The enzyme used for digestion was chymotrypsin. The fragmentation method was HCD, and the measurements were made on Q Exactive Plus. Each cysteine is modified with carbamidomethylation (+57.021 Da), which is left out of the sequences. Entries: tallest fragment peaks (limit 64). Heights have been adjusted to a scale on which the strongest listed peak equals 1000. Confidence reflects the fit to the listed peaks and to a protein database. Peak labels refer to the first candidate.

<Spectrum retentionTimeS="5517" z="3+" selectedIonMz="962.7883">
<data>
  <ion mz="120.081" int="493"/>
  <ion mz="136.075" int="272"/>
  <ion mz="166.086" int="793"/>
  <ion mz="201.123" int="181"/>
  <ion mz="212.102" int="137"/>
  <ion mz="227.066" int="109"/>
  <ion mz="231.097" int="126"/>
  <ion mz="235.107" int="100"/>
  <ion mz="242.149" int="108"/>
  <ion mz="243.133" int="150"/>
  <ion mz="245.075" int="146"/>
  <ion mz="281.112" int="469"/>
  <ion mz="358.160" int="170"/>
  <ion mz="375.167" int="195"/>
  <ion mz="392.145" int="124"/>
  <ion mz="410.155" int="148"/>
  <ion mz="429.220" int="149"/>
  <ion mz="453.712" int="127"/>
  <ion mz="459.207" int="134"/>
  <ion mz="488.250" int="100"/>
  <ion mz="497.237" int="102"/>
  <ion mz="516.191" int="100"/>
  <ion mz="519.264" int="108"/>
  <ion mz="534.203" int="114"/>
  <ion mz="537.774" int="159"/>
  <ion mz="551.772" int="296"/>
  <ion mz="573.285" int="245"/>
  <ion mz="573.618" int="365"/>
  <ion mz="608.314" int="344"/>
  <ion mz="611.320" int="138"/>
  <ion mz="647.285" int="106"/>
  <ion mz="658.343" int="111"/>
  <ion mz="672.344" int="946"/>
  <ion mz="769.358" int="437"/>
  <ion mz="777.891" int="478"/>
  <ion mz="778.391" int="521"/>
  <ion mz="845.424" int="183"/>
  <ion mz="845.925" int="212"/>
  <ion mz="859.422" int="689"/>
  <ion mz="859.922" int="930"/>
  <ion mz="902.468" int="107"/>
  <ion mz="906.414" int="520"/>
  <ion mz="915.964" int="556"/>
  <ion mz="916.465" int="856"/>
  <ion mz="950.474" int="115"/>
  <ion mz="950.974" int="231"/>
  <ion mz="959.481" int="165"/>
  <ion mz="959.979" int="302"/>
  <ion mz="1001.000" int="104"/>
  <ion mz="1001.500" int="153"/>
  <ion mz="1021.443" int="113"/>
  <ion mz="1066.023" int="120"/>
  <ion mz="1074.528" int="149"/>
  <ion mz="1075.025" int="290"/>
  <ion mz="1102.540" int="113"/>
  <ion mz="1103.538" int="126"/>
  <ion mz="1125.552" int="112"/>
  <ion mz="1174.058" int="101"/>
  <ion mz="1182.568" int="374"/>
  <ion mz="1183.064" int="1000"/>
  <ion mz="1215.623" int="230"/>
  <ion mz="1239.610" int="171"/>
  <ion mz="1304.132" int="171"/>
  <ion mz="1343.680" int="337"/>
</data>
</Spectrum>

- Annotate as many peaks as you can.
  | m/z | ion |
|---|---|
| 166.086 | y1 |
| 281.112 | y2 |
| 410.155 | y3 |
| 429.220 | b4 |
| 769.358 | b7 |
| 906.414 | b8 |
| 453.712 | b8^2+ |
| 1102.540 | b10 |
| 551.772 | b10^2+ |
| 1215.623 | b11 |
| 608.314 | b11^2+ |
| 1343.680 | b12 |
| 672.344 | b12^2+ |
| 777.891 | b14^2+ |
| 859.422 | b15^2+ |
| 915.964 | b16^2+ |
| 959.481 | b17^2+ |
| 1074.528 | b19^2+ |
| 1182.568 | b21^2+ |
| 392.145 | y3-18 |
| 950.474 | b17-18^2+ |
| 950.974 | b17-17^2+ |
| 1001.000 | b18-18^2+ |
| 1001.500 | b18-17^2+ |
| 1174.058 | b21-17^2+ |
| 201.123 | int(LS) |
| 212.102 | int(NP) |
| 227.066 | int(ED-18) |
| 231.097 | int(TE) |
| 242.149 | int(IQ) |
| 243.133 | int(IE) |
| 245.075 | int(ED) |
| 358.160 | int(DIE) |
| 375.167 | int(PNY) |
| 459.207 | int(ETDI) |
| 488.250 | int(PNYL) |
| 120.081 | imm. F |
| 136.075 | imm. Y |
| 778.391 | b14^2+ 13C |
| 859.922 | b15^2+ 13C |
| 916.465 | b16^2+ 13C |
| 959.979 | b17^2+ 13C |
| 1075.025 | b19^2+ 13C |
| 1103.538 | b10 13C |
| 1183.064 | b21^2+ 13C |

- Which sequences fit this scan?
  RSANPQDHPVIQPNYLSTETDIEDF
Conf.: 99%

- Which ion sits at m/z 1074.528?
  It is b19^2+ at m/z 1074.528: the first 19 residues (RSANPQDHPVIQPNYLSTE), charge 2+.